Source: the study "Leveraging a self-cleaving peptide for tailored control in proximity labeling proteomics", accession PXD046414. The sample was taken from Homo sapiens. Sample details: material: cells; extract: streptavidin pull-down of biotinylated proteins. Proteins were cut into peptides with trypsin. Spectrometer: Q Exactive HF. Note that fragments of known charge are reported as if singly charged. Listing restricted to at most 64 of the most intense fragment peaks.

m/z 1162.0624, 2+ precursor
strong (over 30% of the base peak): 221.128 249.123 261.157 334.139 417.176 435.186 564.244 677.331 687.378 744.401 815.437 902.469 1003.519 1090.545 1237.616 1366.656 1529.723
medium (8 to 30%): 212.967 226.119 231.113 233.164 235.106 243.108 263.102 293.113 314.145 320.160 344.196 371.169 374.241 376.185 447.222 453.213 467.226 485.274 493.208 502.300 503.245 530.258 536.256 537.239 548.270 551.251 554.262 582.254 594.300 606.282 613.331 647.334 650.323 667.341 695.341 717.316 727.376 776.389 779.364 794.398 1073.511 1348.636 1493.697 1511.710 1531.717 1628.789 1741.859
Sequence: TFADFLVYEFSTSAGGQQLNK
Estimated probability: 99%
Chemical formula: C106H155N25O34; Precursor mass error: -2.8 ppm; Share of listed intensity explained: 83%; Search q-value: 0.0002; Protein match: Mediator of RNA polymerase II transcription subunit 23 (MED23, Q9ULK4); Location: 825-845; Taxon: Homo sapiens; Measured neutral mass: 2322.110 Da; Residues whose order the peaks leave open: T1-F2, G16-Q17, N20-K21
Fragment assignments: 261.157 is y2, 374.241 is y3, 502.300 is y4, 687.378 is y6, 744.401 is y7, 815.437 is y8, 902.469 is y9, 1003.519 is y10, 1090.545 is y11, 1237.616 is y12, 1366.656 is y13, 1529.723 is y14, 1628.789 is y15, 1741.859 is y16, 249.123 is b2, 320.160 is b3, 435.186 is b4, 582.254 is b5, 695.341 is b6, 794.398 is b7, 485.274 is y4-NH3, 613.331 is y5-NH3, 727.376 is y7-NH3, 1073.511 is y11-NH3, 1348.636 is y13-H2O, 1511.710 is y14-H2O, 231.113 is b2-H2O, 417.176 is b4-H2O, 564.244 is b5-H2O, 677.331 is b6-H2O, 776.389 is b7-H2O, 221.128 is a2, 554.262 is a5, 667.341 is a6, 235.106 is int FS, 243.108 is int GGQ, 263.102 is int DF, 293.113 is int YE, 314.145 is int GQQ, 334.139 is int FAD, 371.169 is int GGQQ, 376.185 is int DFL, 447.222 is int ADFL